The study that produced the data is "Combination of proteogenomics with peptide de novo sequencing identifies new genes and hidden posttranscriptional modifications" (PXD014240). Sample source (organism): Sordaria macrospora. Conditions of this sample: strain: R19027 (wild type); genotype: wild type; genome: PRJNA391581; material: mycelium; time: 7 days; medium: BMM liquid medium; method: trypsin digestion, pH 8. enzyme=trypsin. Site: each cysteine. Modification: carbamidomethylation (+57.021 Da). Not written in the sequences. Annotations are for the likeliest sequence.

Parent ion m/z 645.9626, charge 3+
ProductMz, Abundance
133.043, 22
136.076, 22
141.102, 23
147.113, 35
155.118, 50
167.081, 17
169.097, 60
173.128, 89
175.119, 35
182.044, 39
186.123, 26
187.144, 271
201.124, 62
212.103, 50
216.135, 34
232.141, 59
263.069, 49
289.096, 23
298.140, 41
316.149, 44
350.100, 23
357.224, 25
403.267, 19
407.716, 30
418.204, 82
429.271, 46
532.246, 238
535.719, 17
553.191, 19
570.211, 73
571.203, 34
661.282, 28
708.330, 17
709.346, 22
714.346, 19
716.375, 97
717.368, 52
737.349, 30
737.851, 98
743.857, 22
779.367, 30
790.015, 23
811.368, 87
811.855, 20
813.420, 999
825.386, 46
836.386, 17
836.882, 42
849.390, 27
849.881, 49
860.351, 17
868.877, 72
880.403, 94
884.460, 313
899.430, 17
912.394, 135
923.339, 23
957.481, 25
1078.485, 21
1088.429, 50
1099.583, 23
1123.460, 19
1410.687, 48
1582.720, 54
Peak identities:
175.119: y1
232.141: y2
418.204: y4
532.246: y5
716.375: y7
813.420: y8
884.460: y9
1099.583: y11
737.349: y15 2+
201.124: b2
316.149: b3
1123.460: b11
298.140: b3-H2O
173.128: a2
141.102: internal AP-CO
169.097: internal AP
216.135: internal SK
263.069: internal DM[Oxidation]
350.100: internal SDM[Oxidation]
Peptide matches:
1. LSDM[Oxidation]GSDDSKAPAINGEGR, firm
Modified residues: oxidation on M4
Elemental formula: C76H126N24O33S
Monoisotopic mass: 1934.8640 Da
Precursor error: +1.0 ppm
Bonds covered: 11 of 18
From protein: mitogen-activated protein kinase kinase (SMACR_01279, A0A8S8ZUP6)
Protein positions: 239-257
Organism: Sordaria macrospora
Order taken from the database: L1-S2, G5-D8, S9-K10, A13-I14, G16-E17